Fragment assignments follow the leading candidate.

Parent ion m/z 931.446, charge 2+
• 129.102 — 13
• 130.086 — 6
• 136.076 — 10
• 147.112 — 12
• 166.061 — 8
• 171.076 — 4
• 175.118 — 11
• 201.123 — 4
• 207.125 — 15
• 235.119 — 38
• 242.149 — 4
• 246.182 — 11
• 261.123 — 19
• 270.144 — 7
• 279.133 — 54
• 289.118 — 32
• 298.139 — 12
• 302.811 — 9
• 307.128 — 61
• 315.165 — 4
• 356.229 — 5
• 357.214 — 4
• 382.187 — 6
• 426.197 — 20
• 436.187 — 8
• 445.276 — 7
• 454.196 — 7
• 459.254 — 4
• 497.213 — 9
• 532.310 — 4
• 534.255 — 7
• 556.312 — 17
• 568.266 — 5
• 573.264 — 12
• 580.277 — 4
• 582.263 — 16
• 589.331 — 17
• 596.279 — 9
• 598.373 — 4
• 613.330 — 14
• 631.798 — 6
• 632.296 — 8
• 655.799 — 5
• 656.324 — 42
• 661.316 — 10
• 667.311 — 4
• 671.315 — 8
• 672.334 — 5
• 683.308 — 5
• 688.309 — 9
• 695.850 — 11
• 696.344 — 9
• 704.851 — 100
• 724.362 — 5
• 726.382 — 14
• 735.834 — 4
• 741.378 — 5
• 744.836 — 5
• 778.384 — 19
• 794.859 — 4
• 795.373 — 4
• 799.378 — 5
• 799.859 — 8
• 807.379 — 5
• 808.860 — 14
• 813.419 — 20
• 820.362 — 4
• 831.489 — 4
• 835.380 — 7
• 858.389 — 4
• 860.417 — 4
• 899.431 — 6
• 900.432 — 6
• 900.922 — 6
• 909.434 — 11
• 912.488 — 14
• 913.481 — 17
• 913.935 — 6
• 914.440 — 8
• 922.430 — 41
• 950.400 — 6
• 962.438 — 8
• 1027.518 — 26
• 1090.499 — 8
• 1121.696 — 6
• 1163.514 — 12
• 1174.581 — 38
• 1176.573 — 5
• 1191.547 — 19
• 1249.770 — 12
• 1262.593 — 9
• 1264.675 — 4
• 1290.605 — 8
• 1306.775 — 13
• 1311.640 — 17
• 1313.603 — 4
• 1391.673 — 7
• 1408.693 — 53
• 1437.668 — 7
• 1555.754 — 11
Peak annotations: 147.112 (y1 +K) | 246.182 (y2 +V) | 445.276 (y4 +AQ) | 532.310 (y5 +S) | 589.331 (y6 +G) | 726.382 (y7 +H) | 813.419 (y8 +S) | 912.488 (y9 +V) | 1027.518 (y10 +D) | 1174.581 (y11 +F) | 1311.640 (y12 +H) | 656.324 (y12++) | 1408.693 (y13 +P) | 704.851 (y13++) | 1555.754 (y14 +F) | 778.384 (y14++) | 307.128 (b2 +[Acetyl]-TY) | 454.196 (b3 +F) | 688.309 (b5 +PH) | 835.380 (b6 +F) | 950.400 (b7 +D) | 744.836 (b13++) | 808.860 (b14++ +Q) | 858.389 (b15++ +V) | 129.102 (y1-H2O) | 130.086 (y1-NH3) | 356.229 (y3-H2O) | 357.214 (y3-NH3) | 1391.673 (y13-NH3) | 695.850 (y13-H2O++) | 696.344 (y13-NH3++) | 289.118 (b2-H2O) | 436.187 (b3-H2O) | 799.859 (b14-H2O++) | 279.133 (a2) | 426.197 (a3) | 807.379 (a6) | 922.430 (precursor-H2O++) | 207.125 (int. PH-CO) | 235.119 (int. PH) | 382.187 (int. FPH) | 497.213 (int. PHFD) | 596.279 (int. PHFDV) | 136.076 (immonium Y)
Possible peptides: {"[Acetyl]-TYFPHFDVSHGSAQVK": 0.80, "something else": 0.20}
Measured neutral mass: 1860.877 Da

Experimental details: The material is from Mus musculus. Sample conditions: strain: C57BL/6; material: jejunum enterocytes. Cleaved with trypsin. Fragmentation | HCD.